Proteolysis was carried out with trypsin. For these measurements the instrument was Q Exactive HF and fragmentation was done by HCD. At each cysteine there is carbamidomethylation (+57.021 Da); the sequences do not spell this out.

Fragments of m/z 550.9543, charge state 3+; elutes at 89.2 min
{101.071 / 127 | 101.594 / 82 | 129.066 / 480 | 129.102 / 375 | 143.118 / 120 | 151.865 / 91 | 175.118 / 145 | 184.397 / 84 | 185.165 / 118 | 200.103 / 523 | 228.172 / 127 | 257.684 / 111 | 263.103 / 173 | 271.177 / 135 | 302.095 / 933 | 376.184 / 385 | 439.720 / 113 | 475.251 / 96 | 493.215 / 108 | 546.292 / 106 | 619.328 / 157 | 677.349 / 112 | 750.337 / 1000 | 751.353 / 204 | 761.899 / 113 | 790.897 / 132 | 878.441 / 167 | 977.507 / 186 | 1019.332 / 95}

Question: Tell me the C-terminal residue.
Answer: R, arginine.

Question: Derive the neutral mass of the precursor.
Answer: 1649.841 Da, found by subtracting 1.00728 from the m/z and multiplying the difference by 3.

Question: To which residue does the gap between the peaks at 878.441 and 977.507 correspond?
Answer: A residue mass of 99.068, that of valine (V), matches the observed gap of 99.066.

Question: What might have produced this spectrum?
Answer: {"AGAVDFIVKPFDTDR": 0.99}

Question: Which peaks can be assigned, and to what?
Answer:
750.337,y6
200.103,b3
129.066,b2
376.184,DFI internal
977.507,y8
263.103,DF internal
878.441,y7
619.328,y10++
175.118,y1
228.172,VK internal
101.071,a2
761.899,y13++
439.720,y7++
475.251,VDFI internal

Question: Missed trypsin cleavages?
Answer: Count: 0.